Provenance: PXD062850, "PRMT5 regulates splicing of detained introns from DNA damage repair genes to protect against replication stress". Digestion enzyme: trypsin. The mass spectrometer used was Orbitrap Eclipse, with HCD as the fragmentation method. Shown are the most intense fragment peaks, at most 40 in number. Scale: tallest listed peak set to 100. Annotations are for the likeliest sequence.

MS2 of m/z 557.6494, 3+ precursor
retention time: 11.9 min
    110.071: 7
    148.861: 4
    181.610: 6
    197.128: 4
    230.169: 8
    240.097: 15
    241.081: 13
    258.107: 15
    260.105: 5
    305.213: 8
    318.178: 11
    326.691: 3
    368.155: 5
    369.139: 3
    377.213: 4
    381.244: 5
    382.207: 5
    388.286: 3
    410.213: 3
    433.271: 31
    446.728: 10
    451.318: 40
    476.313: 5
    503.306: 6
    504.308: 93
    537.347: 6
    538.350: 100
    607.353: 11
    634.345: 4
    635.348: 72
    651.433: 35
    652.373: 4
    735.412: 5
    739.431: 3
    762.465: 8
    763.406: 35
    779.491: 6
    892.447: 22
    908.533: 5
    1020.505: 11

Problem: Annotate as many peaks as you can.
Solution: y1 = 451.318; y2 = 538.350; y3 = 651.433; y4 = 779.491; y5 = 908.533; b1 = 433.271; b2 = 504.308; b3 = 635.348; b4 = 763.406; b5 = 892.447; b6 = 1020.505; y4-17 = 762.465; y4-18^2 = 381.244; a2 = 476.313; a3 = 607.353; a4 = 735.412; internal-QE-18 = 240.097; internal-QE = 258.107; internal-MQ = 260.105; cleaved tag = 305.213

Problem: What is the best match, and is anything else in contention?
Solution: (tmtpro)-QAMQEQLSK(tmtpro) [confident]

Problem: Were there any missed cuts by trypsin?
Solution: None were missed.

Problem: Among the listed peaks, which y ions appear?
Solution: y1, y2, y3, y4 and y5.

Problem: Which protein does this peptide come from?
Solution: U3 small nucleolar RNA-associated protein 14 homolog A (UTP14A, Q9BVJ6), residues 321 to 329.

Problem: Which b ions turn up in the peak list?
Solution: b1, b2, b3, b4, b5 and b6.